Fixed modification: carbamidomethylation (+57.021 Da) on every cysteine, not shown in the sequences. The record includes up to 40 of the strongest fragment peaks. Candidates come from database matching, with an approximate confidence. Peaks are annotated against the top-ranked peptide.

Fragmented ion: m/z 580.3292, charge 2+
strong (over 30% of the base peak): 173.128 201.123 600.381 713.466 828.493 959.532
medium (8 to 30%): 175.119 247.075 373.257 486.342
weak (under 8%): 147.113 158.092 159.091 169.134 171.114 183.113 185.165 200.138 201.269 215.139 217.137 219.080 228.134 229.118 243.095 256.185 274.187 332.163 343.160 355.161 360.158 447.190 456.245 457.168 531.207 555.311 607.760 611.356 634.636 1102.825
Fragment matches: 173.13 is a2, 959.53 is y8, 828.49 is y7, 713.47 is y6, 201.12 is b2, 600.38 is y5, 175.12 is y1, 486.34 is y4, 373.26 is y3, 247.08 is internal MD, 274.19 is y2, 229.12 is internal DL, 343.16 is internal DLN, 332.16 is b3, 360.16 is internal LMD, 447.19 is b4, 228.13 is internal LN, 183.11 is b2-H2O, 158.09 is y1-NH3, 456.25 is internal DLNL, 219.08 is internal MD-CO, 200.14 is internal LN-CO
Top hit: SLMDLNLVVR
Estimated confidence: secure, 99%
PTMs: none; Chemical formula: C50H90N14O15S; Share of listed intensity explained: 93%; Bond coverage: 8 of 9; Protein: Purine nucleoside phosphorylase (Bd3792, Q6MGX7); Measured neutral mass: 1158.644 Da; Order not shown by the fragments: S1-L2

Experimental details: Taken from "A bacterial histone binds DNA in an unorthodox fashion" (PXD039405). Sample conditions: organism: Bdellovibrio bacteriovorus; material: cells; extract: whole cell extract; method: Q Exactive, HCD, 120 min gradient. The proteins had been digested by trypsin. Frag. method: HCD.